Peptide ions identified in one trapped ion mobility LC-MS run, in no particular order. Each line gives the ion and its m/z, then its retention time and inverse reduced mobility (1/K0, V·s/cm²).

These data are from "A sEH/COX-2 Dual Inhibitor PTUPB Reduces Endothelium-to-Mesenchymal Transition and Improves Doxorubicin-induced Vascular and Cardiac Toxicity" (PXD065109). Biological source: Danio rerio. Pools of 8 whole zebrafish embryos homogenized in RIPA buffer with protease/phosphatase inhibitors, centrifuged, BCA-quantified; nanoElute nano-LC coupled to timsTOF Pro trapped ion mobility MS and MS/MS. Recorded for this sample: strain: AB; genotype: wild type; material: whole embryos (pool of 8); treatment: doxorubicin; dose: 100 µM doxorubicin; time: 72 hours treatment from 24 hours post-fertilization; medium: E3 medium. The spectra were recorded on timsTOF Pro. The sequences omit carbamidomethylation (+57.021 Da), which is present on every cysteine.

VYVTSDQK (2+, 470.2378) RT 19.2 min; 1/K0 = 0.788
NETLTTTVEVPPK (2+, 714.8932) RT 58.2 min; 1/K0 = 0.965
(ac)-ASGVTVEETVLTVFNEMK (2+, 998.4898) RT 68.0 min; 1/K0 = 1.255
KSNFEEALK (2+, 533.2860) RT 25.5 min; 1/K0 = 0.839
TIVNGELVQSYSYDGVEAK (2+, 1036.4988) RT 64.4 min; 1/K0 = 1.161
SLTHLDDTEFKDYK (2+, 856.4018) RT 69.7 min; 1/K0 = 1.104
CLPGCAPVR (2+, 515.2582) RT 58.4 min; 1/K0 = 0.819
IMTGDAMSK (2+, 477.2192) RT 23.2 min; 1/K0 = 0.790
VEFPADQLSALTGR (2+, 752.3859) RT 67.2 min; 1/K0 = 0.980
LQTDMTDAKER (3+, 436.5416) RT 21.6 min; 1/K0 = 0.751
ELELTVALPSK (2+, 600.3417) RT 67.2 min; 1/K0 = 0.854
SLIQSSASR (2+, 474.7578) RT 23.1 min; 1/K0 = 0.784
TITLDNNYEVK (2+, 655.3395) RT 60.1 min; 1/K0 = 0.945
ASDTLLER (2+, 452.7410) RT 26.4 min; 1/K0 = 0.774
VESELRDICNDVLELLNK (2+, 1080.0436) RT 69.2 min; 1/K0 = 1.163
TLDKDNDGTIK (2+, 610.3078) RT 19.4 min; 1/K0 = 0.875
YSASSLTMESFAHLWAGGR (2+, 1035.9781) RT 68.8 min; 1/K0 = 1.212
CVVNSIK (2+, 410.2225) RT 24.0 min; 1/K0 = 0.740
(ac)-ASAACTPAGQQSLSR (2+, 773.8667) RT 32.0 min; 1/K0 = 1.009
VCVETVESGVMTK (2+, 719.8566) RT 58.9 min; 1/K0 = 0.962
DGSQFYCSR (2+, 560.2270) RT 24.4 min; 1/K0 = 0.824
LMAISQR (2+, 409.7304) RT 26.4 min; 1/K0 = 0.764
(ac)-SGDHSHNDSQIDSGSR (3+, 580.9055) RT 17.7 min; 1/K0 = 0.772
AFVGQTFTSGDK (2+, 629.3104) RT 61.6 min; 1/K0 = 0.891
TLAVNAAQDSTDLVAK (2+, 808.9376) RT 59.8 min; 1/K0 = 1.049